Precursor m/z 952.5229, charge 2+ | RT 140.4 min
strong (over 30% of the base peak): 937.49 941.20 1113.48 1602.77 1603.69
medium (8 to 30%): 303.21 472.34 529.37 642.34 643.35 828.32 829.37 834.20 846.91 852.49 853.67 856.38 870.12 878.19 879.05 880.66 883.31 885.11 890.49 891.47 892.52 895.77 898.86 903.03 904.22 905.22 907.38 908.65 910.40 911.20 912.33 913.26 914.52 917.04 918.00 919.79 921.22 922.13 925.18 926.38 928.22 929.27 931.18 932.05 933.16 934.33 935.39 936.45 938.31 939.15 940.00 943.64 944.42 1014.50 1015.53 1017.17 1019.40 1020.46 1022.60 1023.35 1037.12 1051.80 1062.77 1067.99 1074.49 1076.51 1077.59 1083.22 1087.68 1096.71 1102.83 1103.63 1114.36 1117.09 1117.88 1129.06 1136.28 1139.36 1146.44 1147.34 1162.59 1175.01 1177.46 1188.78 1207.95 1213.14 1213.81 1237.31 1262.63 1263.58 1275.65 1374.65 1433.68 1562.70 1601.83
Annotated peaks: 303.21 y2 | 472.34 b2 | 529.37 b3 | 642.34 b4 | 828.32 b6 | 829.37 b6+i | 890.49 y7 | 891.47 y7+i | 943.64 p-18(2+) | 1014.50 b8 | 1015.53 b8+i | 1019.40 y8 | 1076.51 y9 | 1262.63 y11 | 1601.83 b13
Ranked matches:
- [TMT6plex]-LEGIGEGEFLVLDQR | 90%
Monoisotopic mass: 1903.0254 Da | Precursor error: +3.1 ppm | Bonds covered: 7 of 14 | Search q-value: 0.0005 | Protein match: Neurensin-2 (NRSN2, Q9GZP1) | Residues: 90-104 | Organism: Homo sapiens | Measured neutral mass: 1903.031 Da | Order not shown by the fragments: L1-E2, G5-E6, F9-D13, Q14-R15

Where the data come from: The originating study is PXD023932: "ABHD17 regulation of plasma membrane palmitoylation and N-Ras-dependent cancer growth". Sample species: Homo sapiens. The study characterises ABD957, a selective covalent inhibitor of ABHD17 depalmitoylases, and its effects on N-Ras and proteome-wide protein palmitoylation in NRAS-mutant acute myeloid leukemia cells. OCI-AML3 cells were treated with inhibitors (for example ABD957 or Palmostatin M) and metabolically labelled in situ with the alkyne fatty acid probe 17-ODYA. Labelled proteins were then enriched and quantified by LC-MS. Cleavage enzyme: trypsin. Fragmented by CID. MS2 resolution: low (0.5 m/z tolerance).